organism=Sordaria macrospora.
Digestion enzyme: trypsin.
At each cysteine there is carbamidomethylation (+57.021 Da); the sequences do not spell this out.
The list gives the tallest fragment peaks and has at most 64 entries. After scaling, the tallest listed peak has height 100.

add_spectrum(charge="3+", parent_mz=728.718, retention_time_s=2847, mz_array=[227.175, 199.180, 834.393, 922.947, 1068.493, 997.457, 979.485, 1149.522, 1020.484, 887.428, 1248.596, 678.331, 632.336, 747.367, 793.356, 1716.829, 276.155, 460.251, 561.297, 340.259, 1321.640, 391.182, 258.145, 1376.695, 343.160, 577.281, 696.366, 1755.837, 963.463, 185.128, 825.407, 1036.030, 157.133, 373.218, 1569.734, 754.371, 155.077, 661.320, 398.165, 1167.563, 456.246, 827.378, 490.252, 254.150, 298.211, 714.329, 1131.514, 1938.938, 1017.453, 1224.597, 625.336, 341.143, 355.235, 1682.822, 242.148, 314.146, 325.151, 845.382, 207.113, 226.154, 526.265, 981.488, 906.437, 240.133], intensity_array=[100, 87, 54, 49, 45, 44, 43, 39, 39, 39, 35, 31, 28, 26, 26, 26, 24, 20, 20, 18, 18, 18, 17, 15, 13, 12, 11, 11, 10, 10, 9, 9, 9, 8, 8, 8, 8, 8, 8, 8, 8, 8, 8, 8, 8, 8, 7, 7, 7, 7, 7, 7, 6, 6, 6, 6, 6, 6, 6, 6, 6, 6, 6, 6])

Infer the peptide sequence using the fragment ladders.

The neutral mass calculated from the precursor m/z 728.718 and charge 3+ is 2183.132 Da.

For the y series, read from the C-terminus and start from water plus a proton (19.018):
y2 276.155: +257.137 = tentatively E + K, or R + T, order unknown
y3 391.182: +115.027 = D
y4 490.252: +99.070 = V
y5 577.281: +87.029 = S
y6 678.331: +101.050 = T
y7 793.356: +115.025 = D
y8 906.437: +113.081 = L/I
y9 963.463: +57.026 = G
y10 1020.484: +57.021 = G
y11 1149.522: +129.038 = E
y12 1248.596: +99.074 = V
y13 1376.695: +128.099 = K
y 1716.829: +340.134 = residues not identified by this step
End of the y ladder to MH+: 467.31 = residues not identified by this step

b ladder from the N-terminus, baseline proton = 1.007:
b2 227.175: +226.168 = a mass that would fit L/I + L/I
b3 340.259: +113.084 = L/I

Joining the ladders at b 340.259 and y 1716.829: 128.06 = tentatively Q, or A + G, order unknown

Together the steps give [226.168 Da]L[128.06 Da][340.134 Da]KVEGGLDTSVD[257.137 Da], with each open stretch written as its mass. L stands for leucine or isoleucine, which have the same mass.

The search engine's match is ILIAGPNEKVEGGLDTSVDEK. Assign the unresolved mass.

Gap 226.168 -> IL (226.168)
Gap 128.06 -> AG (128.059)
Gap 340.134 -> PNE (340.138)
Gap 257.137 -> EK (257.138)
Its calculated mass is 2183.132 Da, and the precursor gives 2183.132.

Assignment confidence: 99%
Fragment matches: 227.18 [b2] | 199.18 [a2] | 922.95 [y18(2+)] | 979.49 [y19(2+)] | 1149.52 [y11] | 1020.48 [y10] | 887.43 [y17(2+)] | 1248.60 [y12] | 678.33 [y6] | 793.36 [y7] | 1716.83 [y16] | 276.16 [y2] | 340.26 [b3] | 391.18 [y3] | 258.15 [y2-18] | 1376.70 [y13] | 343.16 [int(VEGG)] | 577.28 [y5] | 1755.84 [y17-18] | 963.46 [y9] | 185.13 [int(IA)] | 1036.03 [y20(2+)] | 157.13 [int(IA-28)] | 398.17 [int(GPNE)] | 490.25 [y4] | 298.21 [int(LIA)] | 1131.51 [y11-18] | 341.14 [int(PNE)] | 355.24 [int(LIAG)] | 242.15 [int(IAG)] | 906.44 [y8]